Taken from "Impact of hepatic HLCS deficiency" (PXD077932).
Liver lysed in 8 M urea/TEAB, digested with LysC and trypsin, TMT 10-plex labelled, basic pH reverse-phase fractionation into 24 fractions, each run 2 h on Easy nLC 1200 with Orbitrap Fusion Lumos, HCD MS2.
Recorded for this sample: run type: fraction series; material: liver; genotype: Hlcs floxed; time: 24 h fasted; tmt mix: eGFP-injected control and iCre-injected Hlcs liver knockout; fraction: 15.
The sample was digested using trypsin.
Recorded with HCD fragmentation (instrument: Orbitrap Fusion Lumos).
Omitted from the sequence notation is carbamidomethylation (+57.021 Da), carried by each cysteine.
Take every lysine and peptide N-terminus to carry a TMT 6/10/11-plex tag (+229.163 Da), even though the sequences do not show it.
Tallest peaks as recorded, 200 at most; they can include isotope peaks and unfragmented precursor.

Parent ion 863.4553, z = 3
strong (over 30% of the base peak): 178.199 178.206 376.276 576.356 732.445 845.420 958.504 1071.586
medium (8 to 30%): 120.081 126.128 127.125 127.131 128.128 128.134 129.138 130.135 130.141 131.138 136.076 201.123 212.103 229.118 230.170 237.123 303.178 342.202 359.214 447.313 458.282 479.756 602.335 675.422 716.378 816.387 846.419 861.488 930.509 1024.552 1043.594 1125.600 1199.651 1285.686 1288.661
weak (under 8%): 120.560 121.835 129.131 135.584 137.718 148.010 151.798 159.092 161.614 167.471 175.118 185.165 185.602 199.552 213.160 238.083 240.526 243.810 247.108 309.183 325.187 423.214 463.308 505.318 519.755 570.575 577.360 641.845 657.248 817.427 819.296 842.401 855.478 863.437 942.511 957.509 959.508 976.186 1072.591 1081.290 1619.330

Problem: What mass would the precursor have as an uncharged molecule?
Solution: 2587.344 Da, obtained as 3 × (m/z − 1.00728).

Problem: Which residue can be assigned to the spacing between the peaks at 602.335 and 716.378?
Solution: The interval measures 114.043 and matches asparagine (N), residue mass 114.043.

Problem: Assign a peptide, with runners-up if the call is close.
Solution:
- EVSGNELIQTYTYEGVEAK: 0.99

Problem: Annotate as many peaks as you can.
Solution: y1 = 376.276, y2 = 447.313, y3 = 576.356, y4 = 675.422, y5 = 732.445, y6 = 861.488, y7 = 1024.552, y8 = 1125.600, y9 = 1288.661, b1 = 359.214, b2 = 458.282, b4 = 602.335, b5 = 716.378, b6 = 845.420, b7 = 958.504, b8 = 1071.586, b9 = 1199.651, a6 = 817.427, a7 = 930.509, a8 = 1043.594, int. VE-CO = 201.123, int. VE = 229.118, imm(Y) = 136.076, cleaved tag = 230.170, reporter = 126.128, reporter = 127.125, reporter = 127.131, reporter = 128.128, reporter = 128.134, reporter = 129.131, reporter = 129.138, reporter = 130.135, reporter = 130.141, reporter = 131.138, y3 iso1 = 577.360, b6 iso1 = 846.419, b7 iso1 = 959.508, b8 iso1 = 1072.591

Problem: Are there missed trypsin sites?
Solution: No site was missed.

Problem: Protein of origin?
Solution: Fatty acid-binding protein, intestinal (Fabp2, P55050), residues 108 to 126.

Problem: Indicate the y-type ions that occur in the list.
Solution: y1, y2, y3, y4, y5, y6, y7, y8 and y9.

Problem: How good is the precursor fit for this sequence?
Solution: The calculated m/z comes out at 863.4547, for an error of +0.7 ppm.